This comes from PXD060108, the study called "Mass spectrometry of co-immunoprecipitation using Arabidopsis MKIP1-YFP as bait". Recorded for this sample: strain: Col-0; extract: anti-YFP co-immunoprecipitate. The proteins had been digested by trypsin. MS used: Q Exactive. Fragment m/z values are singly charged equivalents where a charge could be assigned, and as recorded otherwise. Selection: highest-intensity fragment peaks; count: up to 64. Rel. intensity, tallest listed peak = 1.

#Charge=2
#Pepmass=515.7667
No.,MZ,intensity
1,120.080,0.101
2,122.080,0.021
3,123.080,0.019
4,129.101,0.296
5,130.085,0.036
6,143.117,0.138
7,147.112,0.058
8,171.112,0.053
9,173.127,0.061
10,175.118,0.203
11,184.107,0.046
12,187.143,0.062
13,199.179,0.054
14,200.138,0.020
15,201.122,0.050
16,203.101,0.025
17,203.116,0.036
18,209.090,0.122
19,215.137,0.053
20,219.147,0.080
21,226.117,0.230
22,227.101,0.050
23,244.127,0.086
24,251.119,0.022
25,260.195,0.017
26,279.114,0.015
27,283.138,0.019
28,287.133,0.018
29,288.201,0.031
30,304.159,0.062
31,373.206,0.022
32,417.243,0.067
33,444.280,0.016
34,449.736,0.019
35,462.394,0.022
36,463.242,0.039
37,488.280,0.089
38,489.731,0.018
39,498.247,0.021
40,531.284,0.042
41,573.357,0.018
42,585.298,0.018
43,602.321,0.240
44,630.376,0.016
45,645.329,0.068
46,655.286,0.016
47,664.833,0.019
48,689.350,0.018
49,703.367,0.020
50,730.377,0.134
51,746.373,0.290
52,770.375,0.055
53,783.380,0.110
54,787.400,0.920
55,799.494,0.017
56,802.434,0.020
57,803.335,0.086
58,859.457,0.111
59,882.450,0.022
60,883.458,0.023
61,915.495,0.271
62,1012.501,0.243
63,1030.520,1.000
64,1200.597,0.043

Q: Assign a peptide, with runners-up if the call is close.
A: DKGQNAIER
Estimated probability: 99%

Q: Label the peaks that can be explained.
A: 175.118 -> y_1; 226.117 -> b_2-H2O; 227.101 -> b_2-NH3; 244.127 -> b_2; 283.138 -> b_3-H2O; 287.133 -> y_2-NH3; 304.159 -> y_2; 417.243 -> y_3; 449.736 -> y_8-NH3^2; 488.280 -> y_4; 585.298 -> y_5-NH3; 602.321 -> y_5; 730.377 -> y_6; 770.375 -> y_7-NH3; 787.400 -> y_7; 915.495 -> y_8; 1030.520 -> parent

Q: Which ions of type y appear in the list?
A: y1, y2, y3, y4, y5, y6, y7 and y8.